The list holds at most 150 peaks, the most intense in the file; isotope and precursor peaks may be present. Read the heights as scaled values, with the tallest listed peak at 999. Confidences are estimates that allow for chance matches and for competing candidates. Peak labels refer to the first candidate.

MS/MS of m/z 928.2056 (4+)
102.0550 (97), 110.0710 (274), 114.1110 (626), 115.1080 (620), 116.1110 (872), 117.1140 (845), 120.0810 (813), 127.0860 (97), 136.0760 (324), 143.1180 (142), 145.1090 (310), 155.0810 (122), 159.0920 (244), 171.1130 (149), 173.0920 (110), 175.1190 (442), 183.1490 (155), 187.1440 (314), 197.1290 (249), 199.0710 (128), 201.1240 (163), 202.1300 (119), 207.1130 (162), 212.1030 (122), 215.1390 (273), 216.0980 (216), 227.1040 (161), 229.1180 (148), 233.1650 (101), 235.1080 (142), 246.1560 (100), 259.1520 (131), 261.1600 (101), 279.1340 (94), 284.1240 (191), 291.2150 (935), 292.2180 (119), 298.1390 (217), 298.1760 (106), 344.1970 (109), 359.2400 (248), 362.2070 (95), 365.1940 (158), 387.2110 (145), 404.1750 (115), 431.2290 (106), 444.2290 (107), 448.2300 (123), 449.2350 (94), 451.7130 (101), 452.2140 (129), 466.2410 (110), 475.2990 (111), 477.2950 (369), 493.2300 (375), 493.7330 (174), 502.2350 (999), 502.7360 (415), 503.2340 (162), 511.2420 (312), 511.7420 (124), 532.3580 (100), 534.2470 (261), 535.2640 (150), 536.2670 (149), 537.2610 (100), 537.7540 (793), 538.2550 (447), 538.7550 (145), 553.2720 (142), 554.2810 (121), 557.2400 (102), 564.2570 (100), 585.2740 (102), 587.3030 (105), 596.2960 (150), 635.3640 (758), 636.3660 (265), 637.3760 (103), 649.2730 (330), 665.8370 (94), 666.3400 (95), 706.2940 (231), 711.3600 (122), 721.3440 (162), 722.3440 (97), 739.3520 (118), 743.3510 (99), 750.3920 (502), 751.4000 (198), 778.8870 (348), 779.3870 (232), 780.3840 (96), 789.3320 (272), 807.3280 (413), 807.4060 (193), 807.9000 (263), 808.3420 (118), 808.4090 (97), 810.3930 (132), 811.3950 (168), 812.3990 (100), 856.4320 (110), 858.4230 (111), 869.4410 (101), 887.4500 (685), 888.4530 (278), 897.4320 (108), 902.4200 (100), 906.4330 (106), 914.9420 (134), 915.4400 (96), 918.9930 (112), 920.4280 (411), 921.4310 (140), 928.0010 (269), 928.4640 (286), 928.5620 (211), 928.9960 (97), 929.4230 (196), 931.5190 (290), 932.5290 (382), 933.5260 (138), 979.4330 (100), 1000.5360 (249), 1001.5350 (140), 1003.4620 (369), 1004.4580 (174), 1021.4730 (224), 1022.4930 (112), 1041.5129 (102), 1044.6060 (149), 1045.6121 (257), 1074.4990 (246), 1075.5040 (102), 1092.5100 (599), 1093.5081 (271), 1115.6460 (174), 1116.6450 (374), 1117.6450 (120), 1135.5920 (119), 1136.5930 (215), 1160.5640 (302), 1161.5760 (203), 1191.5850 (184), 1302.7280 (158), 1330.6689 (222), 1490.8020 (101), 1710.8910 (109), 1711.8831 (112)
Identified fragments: 291.2150: y1+ +K[iTRAQ4plex], 477.2950: y2+ +W, 635.3640: y4+ +GT, 750.3920: y5+ +D, 887.4500: y6+ +H, 444.2290: y6++, 1000.5360: y7+ +I, 1160.5640: y8+ +C[Carbamidomethyl], 1330.6689: y10+ +GL, 665.8370: y10++, 778.8870: y12++ +PE, 914.9420: y15++ +NTG, 259.1520: b1+ +[iTRAQ4plex]-N, 387.2110: b2+ +Q, 534.2470: b3+ +M[Oxidation], 649.2730: b4+ +N[Deamidated], 706.2940: b5+ +G, 920.4280: b7+ +TL, 1021.4730: b8+ +T, 1092.5100: b9+ +A, 1191.5850: b10+ +V, 869.4410: y6-H2O+, 906.4330: y15-NH3++, 585.2740: b4-CH4SO+, 789.3320: b6-H2O+, 856.4320: b7-CH4SO+, 902.4200: b7-H2O+, 1003.4620: b8-H2O+, 1074.4990: b9-H2O+, 127.0860: internal-GP-CO, 143.1180: internal-AV-CO, 155.0810: internal-GP, 171.1130: internal-AV, 173.0920: internal-TA, 187.1440: internal-TL-CO, 197.1290: internal-TL-H2O, 201.1240: internal-VE-CO, 207.1130: internal-SF-CO, 215.1390: internal-TL, 216.0980: internal-NT, 227.1040: internal-PE, 229.1180: internal-VE, 233.1650: internal-FL-CO, 235.1080: internal-SF, 261.1600: internal-FL, 284.1240: internal-GPE, 344.1970: internal-FLT-H2O, 362.2070: internal-FLT, 557.2400: internal-PEGLC[Carbamidomethyl], 102.0550: imm E, 110.0710: imm H, 120.0810: imm F, 159.0920: imm W, 145.1090: intact tag, 114.1110: tag reporter, 115.1080: tag reporter, 116.1110: tag reporter, 117.1140: tag reporter, 292.2180: y1+ 13C, 636.3660: y4+ 13C, 666.3400: y10++ 13C, 751.4000: y5+ 13C, 779.3870: y12++ 13C, 888.4530: y6+ 13C, 915.4400: y15++ 13C, 921.4310: b7+ 13C, 1001.5350: y7+ 13C, 1004.4580: b8-H2O+ 13C, 1075.5040: b9-H2O+ 13C, 1093.5081: b9+ 13C, 1161.5760: y8+ 13C
Possible identities:
  [iTRAQ4plex]-NQM[Oxidation]N[Deamidated]GTLTAVESFLTINTGPEGLC[Carbamidomethyl]IHDGTWK[iTRAQ4plex] [0.99]
Molecular formula: C155[13C]6H253N41[15N]2O53S2; Share of listed intensity explained: 56%; Bonds covered: 19 of 30; Stretches of unproven order: T6-L7, E11-I16, N17-G19, P20-E21, G22-L23, G28-T29

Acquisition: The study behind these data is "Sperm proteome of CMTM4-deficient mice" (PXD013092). The sample analysed here came from Mus musculus. Conditions of this sample: material: sperm; itraq mix: Cmtm4 knockout and wild type. Cleaved with trypsin. The data come from Q Exactive.